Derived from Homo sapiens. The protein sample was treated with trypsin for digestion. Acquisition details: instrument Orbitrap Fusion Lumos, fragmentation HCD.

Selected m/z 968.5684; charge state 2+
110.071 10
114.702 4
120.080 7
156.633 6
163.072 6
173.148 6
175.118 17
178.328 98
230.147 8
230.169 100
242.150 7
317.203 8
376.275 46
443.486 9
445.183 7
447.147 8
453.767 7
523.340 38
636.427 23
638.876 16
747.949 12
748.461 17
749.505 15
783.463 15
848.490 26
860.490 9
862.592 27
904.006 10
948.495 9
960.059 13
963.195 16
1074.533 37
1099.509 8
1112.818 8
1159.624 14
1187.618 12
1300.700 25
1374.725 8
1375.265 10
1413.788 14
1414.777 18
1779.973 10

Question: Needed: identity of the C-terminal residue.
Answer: It is lysine (K).

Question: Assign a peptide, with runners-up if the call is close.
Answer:
  LQEAC(cam)K(tmt)DILLFK(tmt) (confidence 99%)

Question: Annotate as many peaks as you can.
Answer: imm(F) 120.080; intact tag 230.169; b2 242.150; y1 376.275; y2 523.340; y3 636.427; y8 2+ 747.949; y4 749.505; y9 2+ 783.463; y5 862.592; precursor-NH3 2+ 960.059; b7 1074.533; a8 1159.624; b8 1187.618; b9 1300.700; b10 1413.788

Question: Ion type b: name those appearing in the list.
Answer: b2, b7, b8, b9 and b10.

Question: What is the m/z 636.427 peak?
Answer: For m/z 636.427, the assignment is y3: the last 3 residues (LFK), charge 1+.